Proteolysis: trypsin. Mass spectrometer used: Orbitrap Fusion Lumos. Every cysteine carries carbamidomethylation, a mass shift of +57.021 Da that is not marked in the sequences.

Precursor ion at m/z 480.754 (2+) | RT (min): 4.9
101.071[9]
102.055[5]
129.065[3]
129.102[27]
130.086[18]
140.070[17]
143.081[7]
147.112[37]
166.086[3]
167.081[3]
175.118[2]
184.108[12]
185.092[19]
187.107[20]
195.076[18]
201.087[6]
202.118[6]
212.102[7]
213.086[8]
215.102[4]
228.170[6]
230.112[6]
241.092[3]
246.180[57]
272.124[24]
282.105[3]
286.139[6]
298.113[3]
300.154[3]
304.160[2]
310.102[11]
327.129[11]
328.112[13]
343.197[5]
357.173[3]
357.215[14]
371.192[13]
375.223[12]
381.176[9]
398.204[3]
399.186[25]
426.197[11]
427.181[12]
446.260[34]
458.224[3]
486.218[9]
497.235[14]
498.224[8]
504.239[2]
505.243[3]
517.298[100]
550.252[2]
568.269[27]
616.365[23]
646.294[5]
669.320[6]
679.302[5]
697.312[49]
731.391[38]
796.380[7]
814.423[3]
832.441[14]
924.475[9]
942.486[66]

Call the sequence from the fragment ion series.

A precursor at m/z 480.754 with charge 2+ means a neutral mass of 959.493 Da.

y series (read from the C-terminus; start 19.018, water plus a proton):
y1 147.112: +128.094 = K
y2 246.180: +99.068 = V
y3 375.223: +129.043 = E
y4 446.260: +71.037 = A
y5 517.298: +71.038 = A
y6 616.365: +99.067 = V
y7 731.391: +115.026 = D
y8 832.441: +101.050 = T
Spacing between the final y ion and MH+: 128.06 = Q

The matching peptide is QTDVAAEVK; 959.492 Da is its calculated mass.

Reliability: 99%
Ions assigned:
* 147.112 = y1 +K
* 246.180 = y2 +V
* 375.223 = y3 +E
* 446.260 = y4 +A
* 517.298 = y5 +A
* 616.365 = y6 +V
* 731.391 = y7 +D
* 832.441 = y8 +T
* 230.112 = b2 +QT
* 129.102 = y1-H2O
* 130.086 = y1-NH3
* 228.170 = y2-H2O
* 357.215 = y3-H2O
* 814.423 = y8-H2O
* 212.102 = b2-H2O
* 213.086 = b2-NH3
* 327.129 = b3-H2O
* 328.112 = b3-NH3
* 426.197 = b4-H2O
* 427.181 = b4-NH3
* 497.235 = b5-H2O
* 568.269 = b6-H2O
* 697.312 = b7-H2O
* 796.380 = b8-H2O
* 101.071 = a1
* 202.118 = a2
* 143.081 = int. AA
* 187.107 = int. DV-CO
* 201.087 = int. AE
* 215.102 = int. DV
* 272.124 = int. AAE
* 286.139 = int. DVA
* 300.154 = int. AEV
* 357.173 = int. DVAA
* 371.192 = int. VAAE
* 102.055 = immonium E